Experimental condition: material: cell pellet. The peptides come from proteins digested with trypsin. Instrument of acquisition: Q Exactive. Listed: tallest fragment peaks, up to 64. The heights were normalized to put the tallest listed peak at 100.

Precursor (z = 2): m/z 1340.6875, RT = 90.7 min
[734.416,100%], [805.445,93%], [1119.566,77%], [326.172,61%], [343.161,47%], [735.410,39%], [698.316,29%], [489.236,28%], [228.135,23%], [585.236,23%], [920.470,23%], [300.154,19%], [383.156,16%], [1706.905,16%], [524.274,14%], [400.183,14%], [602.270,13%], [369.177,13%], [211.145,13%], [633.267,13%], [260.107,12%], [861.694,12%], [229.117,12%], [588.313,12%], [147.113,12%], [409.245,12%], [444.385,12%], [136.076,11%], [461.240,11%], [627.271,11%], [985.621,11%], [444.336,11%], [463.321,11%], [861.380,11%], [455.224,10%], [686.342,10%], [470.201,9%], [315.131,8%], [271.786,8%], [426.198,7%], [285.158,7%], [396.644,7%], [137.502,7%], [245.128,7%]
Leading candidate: IDNLGMAYASLDALIAQDAPLDYVK
Confidence: 90%
Error: +5.2 ppm; Share of listed intensity explained: 57%; Bond coverage: 8 of 24; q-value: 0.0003; From protein: M18 family aminopeptidase (HMPREF9195_01583, A0AA87NQY1); Location: 237-261
Peaks accounted for: immonium Y (136.08), y1 (147.11), internal-PL (211.15), internal-NL (228.14), b2 (229.12), internal-GMA (260.11), internal-NLG (285.16), internal-LDA (300.15), internal-AQD (315.13), internal-PLD (326.17), b3 (343.16), internal-DNLG (400.18), y3 (409.25), internal-PLDY (489.24), y4 (524.27), b7-NH3 (698.32), y7 (805.45), b8-NH3 (861.38), y8 (920.47), y10 (1119.57)